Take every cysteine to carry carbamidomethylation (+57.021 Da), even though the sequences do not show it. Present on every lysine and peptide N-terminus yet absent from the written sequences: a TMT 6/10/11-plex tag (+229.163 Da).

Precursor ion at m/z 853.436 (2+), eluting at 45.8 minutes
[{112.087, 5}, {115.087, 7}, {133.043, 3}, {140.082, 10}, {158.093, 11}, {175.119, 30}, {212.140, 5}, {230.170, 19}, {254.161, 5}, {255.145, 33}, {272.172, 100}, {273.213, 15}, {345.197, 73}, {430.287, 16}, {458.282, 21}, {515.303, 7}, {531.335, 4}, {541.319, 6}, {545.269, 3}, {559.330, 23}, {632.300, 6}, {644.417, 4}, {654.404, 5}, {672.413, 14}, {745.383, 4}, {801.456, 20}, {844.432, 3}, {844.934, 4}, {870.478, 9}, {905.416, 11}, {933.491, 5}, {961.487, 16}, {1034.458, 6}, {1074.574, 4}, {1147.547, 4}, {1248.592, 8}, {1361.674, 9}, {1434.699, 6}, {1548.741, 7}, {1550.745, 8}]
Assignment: DITLECISSGEPR (confidence 0.99)
Chemical formula: C68[13C]4H121N18[15N]O26S
Theoretical neutral mass: 1704.8555 Da
Cleavages seen: 10 of 12
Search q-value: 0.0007
From protein: Basement membrane-specific heparan sulfate proteoglycan core protein (Hspg2, Q05793)
Measured neutral mass: 1704.857 Da
Residues the ladder does not order: S9-E11
Annotation:
175.119  y1
272.172  y2
545.269  y5
632.300  y6
745.383  y7
905.416  y8
1034.458  y9
1147.547  y10
1248.592  y11
1361.674  y12
345.197  b1
458.282  b2
559.330  b3
672.413  b4
801.456  b5
961.487  b6
1074.574  b7
1434.699  b11
158.093  y1-17
254.161  y2-18
255.145  y2-17
541.319  b3-18
654.404  b4-18
430.287  a2
531.335  a3
644.417  a4
933.491  a6
844.432  precursor-18^2
112.087  immonium R-17
133.043  immonium C(cam)
230.170  tag ion
844.934  precursor-18^2 iso1

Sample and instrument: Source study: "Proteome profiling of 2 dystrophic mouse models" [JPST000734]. Species of origin: Mus musculus. Experimental condition: strain: C57BL/6 background; material: tibialis anterior muscle; health: mixed: healthy and Duchenne muscular dystrophy models; multiplexed genotypes: wild type, mdx, mdx52 (3 mice each); fraction: IEF fraction 17. Digestion was done with trypsin. Instrument used: Q Exactive. Fragmentation used: HCD.